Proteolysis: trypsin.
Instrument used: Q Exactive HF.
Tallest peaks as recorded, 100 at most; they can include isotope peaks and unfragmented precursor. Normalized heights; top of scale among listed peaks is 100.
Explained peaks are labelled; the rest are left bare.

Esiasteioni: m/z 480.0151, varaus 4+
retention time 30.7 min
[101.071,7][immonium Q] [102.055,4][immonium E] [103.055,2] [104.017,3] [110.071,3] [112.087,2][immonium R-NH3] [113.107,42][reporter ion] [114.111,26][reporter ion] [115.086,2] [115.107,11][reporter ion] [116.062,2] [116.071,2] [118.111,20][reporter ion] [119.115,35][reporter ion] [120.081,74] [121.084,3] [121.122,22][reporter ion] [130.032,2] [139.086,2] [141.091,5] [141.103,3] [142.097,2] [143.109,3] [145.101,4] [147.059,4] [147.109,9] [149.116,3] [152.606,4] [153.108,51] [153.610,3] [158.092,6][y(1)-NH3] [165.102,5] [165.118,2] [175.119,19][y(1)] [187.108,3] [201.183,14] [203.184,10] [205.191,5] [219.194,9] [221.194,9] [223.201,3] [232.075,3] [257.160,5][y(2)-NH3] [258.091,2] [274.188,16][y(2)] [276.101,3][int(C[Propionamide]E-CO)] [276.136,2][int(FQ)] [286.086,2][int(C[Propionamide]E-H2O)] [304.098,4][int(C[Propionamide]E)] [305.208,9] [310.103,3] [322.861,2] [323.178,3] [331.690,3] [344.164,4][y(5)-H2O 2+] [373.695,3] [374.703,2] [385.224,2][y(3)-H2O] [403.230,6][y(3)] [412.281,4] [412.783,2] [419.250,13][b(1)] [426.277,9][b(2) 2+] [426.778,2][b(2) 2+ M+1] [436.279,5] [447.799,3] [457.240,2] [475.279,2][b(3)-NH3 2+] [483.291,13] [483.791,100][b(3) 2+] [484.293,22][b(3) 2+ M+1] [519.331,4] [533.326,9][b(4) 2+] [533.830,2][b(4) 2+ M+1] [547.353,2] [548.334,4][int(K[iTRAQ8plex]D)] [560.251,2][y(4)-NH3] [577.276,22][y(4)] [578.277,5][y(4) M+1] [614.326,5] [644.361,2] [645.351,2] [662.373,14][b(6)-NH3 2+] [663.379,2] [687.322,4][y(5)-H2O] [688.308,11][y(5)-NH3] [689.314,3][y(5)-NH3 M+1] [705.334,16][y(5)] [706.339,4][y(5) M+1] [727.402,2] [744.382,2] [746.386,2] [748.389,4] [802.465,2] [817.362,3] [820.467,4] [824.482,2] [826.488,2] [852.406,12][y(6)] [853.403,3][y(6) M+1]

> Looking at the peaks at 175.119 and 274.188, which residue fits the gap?
The two peaks differ by 99.069; this matches valine (V), residue mass 99.068.

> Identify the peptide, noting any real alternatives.
#1 [iTRAQ8plex]-NK[iTRAQ8plex]DVFQC[Propionamide]EVR, probability 90%

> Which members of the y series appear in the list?
y1, y2, y3, y4, y5 and y6.

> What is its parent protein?
Serpin domain-containing protein (A0A8C2QT27), residues 130 to 139; it is shared, with other genes numbering 2.